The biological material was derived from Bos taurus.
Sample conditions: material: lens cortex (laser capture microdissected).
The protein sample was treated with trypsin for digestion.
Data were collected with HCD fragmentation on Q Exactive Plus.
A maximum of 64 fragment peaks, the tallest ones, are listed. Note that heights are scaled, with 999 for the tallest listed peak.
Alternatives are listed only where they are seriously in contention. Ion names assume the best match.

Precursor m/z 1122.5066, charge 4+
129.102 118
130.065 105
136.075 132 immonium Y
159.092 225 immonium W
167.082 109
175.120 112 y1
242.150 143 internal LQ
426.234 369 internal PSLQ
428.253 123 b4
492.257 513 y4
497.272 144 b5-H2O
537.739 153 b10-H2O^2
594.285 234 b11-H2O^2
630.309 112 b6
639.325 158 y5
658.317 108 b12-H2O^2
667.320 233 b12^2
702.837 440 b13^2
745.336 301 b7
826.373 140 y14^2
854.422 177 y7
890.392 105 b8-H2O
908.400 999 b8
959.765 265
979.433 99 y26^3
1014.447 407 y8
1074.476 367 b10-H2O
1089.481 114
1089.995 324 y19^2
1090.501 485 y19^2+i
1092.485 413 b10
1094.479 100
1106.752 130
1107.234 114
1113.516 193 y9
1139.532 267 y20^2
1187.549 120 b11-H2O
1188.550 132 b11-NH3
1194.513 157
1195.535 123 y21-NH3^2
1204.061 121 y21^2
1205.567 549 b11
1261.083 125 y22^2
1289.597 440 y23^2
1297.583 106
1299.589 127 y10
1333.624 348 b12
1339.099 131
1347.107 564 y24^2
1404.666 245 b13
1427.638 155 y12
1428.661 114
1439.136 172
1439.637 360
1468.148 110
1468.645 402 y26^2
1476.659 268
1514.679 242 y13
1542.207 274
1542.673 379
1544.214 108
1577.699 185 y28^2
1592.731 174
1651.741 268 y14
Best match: KGELSDDYPSLQAM[Oxidation]GWDGNEVGSFHVHSGAWVC[Carbamidomethyl]SQFPGYR, 95%
Molecular formula: C198H280N54O63S2 | Theoretical neutral mass: 4485.9808 Da | Matched intensity: 77% | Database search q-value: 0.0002 | Protein: Beta-crystallin A4 (CRYBA4, P11842) | Location: 133-172 | Precursor neutral mass: 4485.997 Da